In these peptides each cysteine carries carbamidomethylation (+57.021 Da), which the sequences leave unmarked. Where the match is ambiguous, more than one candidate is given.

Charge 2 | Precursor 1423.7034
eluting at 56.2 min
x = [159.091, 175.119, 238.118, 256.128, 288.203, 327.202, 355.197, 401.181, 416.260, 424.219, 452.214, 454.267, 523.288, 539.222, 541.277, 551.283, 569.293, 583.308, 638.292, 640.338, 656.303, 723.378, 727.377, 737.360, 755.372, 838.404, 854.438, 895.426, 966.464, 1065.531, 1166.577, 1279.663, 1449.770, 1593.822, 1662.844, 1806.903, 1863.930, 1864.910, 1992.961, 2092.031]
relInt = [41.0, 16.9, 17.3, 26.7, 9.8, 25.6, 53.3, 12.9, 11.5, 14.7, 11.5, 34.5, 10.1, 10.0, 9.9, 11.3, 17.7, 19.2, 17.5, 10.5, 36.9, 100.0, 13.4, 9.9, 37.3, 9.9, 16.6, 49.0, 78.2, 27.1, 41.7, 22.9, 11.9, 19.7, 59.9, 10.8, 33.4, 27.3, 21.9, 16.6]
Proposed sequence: VDWPSAVVEGGSS[-18.0106]GSGLLTVAGDGSYQLR [0.80]
Measured neutral mass: 2845.392 Da
Identified fragments: {"159.091": "imm(W)", "175.119": "y1", "238.118": "int. PSA-H2O", "256.128": "int. PSA", "288.203": "y2", "355.197": "int. PSAV", "401.181": "b3", "416.260": "y3", "454.267": "int. PSAVV", "583.308": "int. PSAVVE", "638.292": "b6-H2O", "656.303": "b6", "723.378": "y6", "727.377": "a7", "737.360": "b7-H2O", "755.372": "b7", "838.404": "y7", "854.438": "b8", "895.426": "y8", "966.464": "y9", "1065.531": "y10", "1166.577": "y11", "1279.663": "y12", "1449.770": "y14", "1593.822": "y16", "1662.844": "y17", "1806.903": "y19", "1863.930": "y20", "1992.961": "y21", "2092.031": "y22"}

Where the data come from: Digestion was done with trypsin. MS instrument: Q Exactive | fragmentation: HCD.